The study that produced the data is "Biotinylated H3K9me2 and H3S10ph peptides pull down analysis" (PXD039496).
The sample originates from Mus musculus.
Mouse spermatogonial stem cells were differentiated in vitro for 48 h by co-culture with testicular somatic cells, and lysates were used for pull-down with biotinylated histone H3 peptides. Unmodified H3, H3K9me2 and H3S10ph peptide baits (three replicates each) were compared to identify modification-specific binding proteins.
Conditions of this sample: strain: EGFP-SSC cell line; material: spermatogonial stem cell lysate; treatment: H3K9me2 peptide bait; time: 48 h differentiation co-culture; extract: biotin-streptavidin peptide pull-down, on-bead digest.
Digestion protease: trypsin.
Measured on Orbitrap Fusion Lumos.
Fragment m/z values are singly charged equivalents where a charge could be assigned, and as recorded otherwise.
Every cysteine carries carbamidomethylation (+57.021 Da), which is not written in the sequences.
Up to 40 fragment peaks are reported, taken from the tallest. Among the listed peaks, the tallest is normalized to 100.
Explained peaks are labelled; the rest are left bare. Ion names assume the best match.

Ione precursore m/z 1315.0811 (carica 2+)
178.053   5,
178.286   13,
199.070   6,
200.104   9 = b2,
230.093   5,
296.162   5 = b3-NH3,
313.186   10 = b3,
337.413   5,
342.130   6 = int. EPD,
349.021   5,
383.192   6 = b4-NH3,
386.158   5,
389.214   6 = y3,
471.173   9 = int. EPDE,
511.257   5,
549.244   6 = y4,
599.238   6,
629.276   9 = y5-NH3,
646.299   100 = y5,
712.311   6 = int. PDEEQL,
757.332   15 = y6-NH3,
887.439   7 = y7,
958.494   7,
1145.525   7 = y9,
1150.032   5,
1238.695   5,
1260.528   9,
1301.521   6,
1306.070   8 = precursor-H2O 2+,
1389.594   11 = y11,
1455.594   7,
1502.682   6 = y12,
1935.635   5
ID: QAISEPDEEQLEDEELQPCQNK [high, 90%]
Precursor error: -0.8 ppm | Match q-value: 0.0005 | From protein: Inner centromere protein (Incenp, Q9WU62) | Taxon: Mus musculus | Observed mass: 2628.148 Da | Order not shown by the fragments: Q1-A2, S4-Q10, E12-D13, L16-Q17, Q20-K22